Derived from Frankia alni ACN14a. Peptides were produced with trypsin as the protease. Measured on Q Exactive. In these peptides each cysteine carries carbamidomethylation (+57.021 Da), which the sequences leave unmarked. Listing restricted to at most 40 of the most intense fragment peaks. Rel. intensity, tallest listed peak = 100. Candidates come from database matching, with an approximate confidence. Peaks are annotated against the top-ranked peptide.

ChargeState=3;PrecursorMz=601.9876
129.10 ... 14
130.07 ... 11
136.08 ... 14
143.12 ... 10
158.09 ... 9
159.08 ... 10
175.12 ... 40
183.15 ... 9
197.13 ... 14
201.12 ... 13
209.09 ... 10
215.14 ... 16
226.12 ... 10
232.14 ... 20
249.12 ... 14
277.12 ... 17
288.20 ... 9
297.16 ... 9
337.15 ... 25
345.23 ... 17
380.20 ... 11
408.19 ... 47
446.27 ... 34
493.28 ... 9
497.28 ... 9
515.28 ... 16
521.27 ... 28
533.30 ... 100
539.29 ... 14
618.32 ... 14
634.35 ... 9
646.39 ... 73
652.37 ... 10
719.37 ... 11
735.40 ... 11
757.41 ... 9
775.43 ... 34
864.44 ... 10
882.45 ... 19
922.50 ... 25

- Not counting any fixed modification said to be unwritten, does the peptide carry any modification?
  Negative.

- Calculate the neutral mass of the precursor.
  1802.941 Da, which is the difference m/z − 1.00728 multiplied by 3.

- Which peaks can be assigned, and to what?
  175.12  y1+
232.14  y2+
345.23  y3+
446.27  y4+
533.30  y5+
646.39  y6+
775.43  y7+
922.50  y8+
539.29  b6+
652.37  b7+
882.45  b9+
158.09  y1-NH3+
757.41  y7-H2O+
209.09  b2-H2O+
337.15  b4-H2O+
408.19  b5-H2O+
521.27  b6-H2O+
634.35  b7-H2O+
735.40  b8-H2O+
864.44  b9-H2O+
197.13  internal LT-H2O
201.12  internal LS
215.14  internal LT
226.12  internal PAG
249.12  internal EF-CO
277.12  internal EF
297.16  internal PAGA

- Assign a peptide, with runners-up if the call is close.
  {"EPAGAILTEFELSTIGR": "confident"}

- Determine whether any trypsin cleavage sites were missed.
  Zero missed sites.

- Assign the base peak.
  Ion: y5+. m/z: 533.30. Corresponds to the last 5 residues (STIGR), charge 1+.